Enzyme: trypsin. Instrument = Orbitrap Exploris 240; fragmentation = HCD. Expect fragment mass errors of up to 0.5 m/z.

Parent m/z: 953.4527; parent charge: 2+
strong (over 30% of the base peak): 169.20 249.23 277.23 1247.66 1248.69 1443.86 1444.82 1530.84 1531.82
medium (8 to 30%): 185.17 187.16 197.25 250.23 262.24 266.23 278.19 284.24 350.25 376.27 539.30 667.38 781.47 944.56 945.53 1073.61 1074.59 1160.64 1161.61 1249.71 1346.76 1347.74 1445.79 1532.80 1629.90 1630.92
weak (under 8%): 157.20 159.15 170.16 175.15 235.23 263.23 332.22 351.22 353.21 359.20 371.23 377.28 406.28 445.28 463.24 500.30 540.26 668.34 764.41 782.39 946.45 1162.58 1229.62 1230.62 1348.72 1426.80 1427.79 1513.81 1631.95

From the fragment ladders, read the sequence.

Precursor m/z = 953.4527, charge = 2+, neutral mass = 1904.891 Da.

Series: y; read from: C-terminus; start: water plus a proton (19.018):
y1 175.15: +156.13 = R
y2 262.24: +87.09 = S
y4 539.30: +277.06 = a gap that may be N + Y (this step gives no order)
y5 667.38: +128.08 = K/Q
y6 781.47: +114.09 = N
y8 1073.61: +292.14 = a gap that may be E + Y (this step gives no order)
y9 1160.64: +87.03 = S
y10 1247.66: +87.02 = S
y11 1346.76: +99.10 = V
y12 1443.86: +97.10 = P
y13 1530.84: +86.98 = S
y14 1629.90: +99.06 = V
MH+ - last y ion: 276.00 = a gap that may be E + F, or E + M(+15.99), or L/I + Y (this step gives no order)

Take a proton (1.007) as the start and read the b series from the N-terminus:
b2 277.23: +276.22 = a gap that may be E + F, or E + M(+15.99), or L/I + Y (this step gives no order)
b? 463.24: +186.01 = a gap that may be W, or A + D, or E + G, or S + V (this step gives no order)

Together the steps give [276.22 Da]VSPVSS[292.14 Da]N(K/Q)[277.06 Da]SR, with each open stretch written as its mass.

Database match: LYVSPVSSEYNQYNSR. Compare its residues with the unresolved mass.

LY accounts for the 276.22 gap (calc. 276.147).
EY accounts for the 292.14 gap (calc. 292.106).
YN accounts for the 277.06 gap (calc. 277.106).
Its calculated mass is 1904.890 Da, and the precursor gives 1904.891.

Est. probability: 0.99
Peak identities:
* 157.20 = y(1)-18
* 175.15 = y(1)
* 249.23 = a(2)
* 262.24 = y(2)
* 277.23 = b(2)
* 359.20 = y(3)-17
* 376.27 = y(3) or b(3)
* 445.28 = b(4)-18
* 463.24 = b(4)
* 539.30 = y(4)
* 540.26 = y(4)+i
* 667.38 = y(5)
* 668.34 = y(5)+i
* 764.41 = y(6)-17
* 781.47 = y(6)
* 782.39 = y(6)+i
* 1073.61 = y(8)
* 1074.59 = y(8)+i
* 1160.64 = y(9)
* 1229.62 = y(10)-18
* 1230.62 = y(10)-17
* 1247.66 = y(10)
* 1248.69 = y(10)+i
* 1346.76 = y(11)
* 1347.74 = y(11)+i
* 1426.80 = y(12)-17
* 1427.79 = y(12)-17+i
* 1443.86 = y(12)
* 1444.82 = y(12)+i
* 1530.84 = y(13)
* 1531.82 = y(13)+i
* 1629.90 = y(14)